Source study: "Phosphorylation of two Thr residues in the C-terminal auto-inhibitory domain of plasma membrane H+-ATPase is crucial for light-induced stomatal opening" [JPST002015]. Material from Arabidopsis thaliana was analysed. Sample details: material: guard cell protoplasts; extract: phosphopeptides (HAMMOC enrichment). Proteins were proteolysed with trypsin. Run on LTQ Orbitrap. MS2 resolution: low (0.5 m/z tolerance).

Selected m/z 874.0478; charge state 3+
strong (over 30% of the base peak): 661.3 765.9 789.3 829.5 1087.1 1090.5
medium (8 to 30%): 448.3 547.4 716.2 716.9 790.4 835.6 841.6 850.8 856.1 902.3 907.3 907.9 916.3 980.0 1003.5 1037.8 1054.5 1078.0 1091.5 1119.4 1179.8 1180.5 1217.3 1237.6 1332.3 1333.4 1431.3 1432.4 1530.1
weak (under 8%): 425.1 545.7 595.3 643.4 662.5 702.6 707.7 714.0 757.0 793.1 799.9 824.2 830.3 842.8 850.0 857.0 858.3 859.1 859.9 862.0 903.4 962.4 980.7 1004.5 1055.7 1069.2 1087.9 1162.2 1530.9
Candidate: AS[+79.9663]GESSDSSTDLDVVSTIQNVWDK
Confidence: 0.50
Runners-up: ASGES[+79.9663]SDSSTDLDVVSTIQNVWDK (prob. 0.20); ASGESS[+79.9663]DSSTDLDVVSTIQNVWDK (prob. 0.15); ASGESSDSST[+79.9663]DLDVVSTIQNVWDK (prob. 0.05)
Too few site-determining ions to place the modification firmly.
Precursor neutral mass: 2619.122 Da
Marked peaks (first sequence): 1087.1 = b21++ | 661.3 = y5 | 789.3 = y6 | 765.9 = b15++ | 1090.5 = y9 | 448.3 = y3 | 907.3 = b18-H2O++ | 1179.8 = b22++ | 841.6 = p-H3PO4+++ | 1037.8 = b21-H3PO4++ or b20++ | 1332.3 = b13 | 716.9 = b15-H3PO4++ | 902.3 = y7 | 716.2 = b14++ | 1431.3 = b14 | 1003.5 = y8 | 1333.4 = b13 iso1 | 1237.6 = b23++ | 1091.5 = y9 iso1 | 1217.3 = b12 | 790.4 = y6 iso1 | 1119.4 = b12-H3PO4 | 1432.4 = b14 iso1 | 547.4 = y4 | 916.3 = b18++ | 1078.0 = b21-H2O++ | 850.8 = b17-H2O++ | 702.6 = y12++ | 714.0 = b7 | 1004.5 = y8 iso1 | 545.7 = y9++ | 903.4 = y7 iso1 | 425.1 = b4 | 595.3 = y10++